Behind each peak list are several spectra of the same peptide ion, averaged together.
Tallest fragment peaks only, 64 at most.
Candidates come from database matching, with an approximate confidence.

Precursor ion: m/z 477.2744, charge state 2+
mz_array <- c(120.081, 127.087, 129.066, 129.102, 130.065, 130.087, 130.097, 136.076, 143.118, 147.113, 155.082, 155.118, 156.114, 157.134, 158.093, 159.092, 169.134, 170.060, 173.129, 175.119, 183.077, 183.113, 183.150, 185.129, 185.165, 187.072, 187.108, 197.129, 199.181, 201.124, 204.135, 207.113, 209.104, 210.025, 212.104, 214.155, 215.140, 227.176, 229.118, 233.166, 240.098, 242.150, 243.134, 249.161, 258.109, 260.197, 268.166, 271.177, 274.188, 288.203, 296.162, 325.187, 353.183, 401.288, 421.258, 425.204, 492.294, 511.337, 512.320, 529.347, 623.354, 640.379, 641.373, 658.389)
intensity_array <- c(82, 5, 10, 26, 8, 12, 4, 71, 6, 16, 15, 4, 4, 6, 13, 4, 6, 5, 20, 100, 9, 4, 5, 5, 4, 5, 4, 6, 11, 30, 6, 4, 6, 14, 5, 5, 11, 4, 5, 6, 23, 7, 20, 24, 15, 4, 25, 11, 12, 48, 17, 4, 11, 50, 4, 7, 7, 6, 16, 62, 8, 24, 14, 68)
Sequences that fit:
1) Q(-17.03)AIEQLIR (99%)
Theoretical neutral mass: 952.5342 Da; Share of listed intensity explained: 56%; Backbone bonds with an ion: 6 of 7; Protein's organism: Escherichia coli
Ions assigned:
175.119 → y1
658.389 → y5
529.347 → y4
401.288 → y3
288.203 → y2
268.166 → a3
640.379 → y5-H2O
240.098 → internal-EQ-H2O
243.134 → internal-IE
296.162 → b3
512.320 → y4-NH3
258.109 → internal-EQ
155.082 → a2
641.373 → y5-H2O M+1
158.093 → y1-NH3
215.140 → internal-IE-CO
199.181 → internal-LI-CO
271.177 → y2-NH3
183.077 → b2
425.204 → b4
242.150 → internal-QL
157.134 → internal-AI-CO
511.337 → y4-H2O
214.155 → internal-QL-CO
185.129 → internal-AI
227.176 → internal-LI

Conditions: The origin of the sample is Escherichia coli. The data were collected using HCD fragmentation.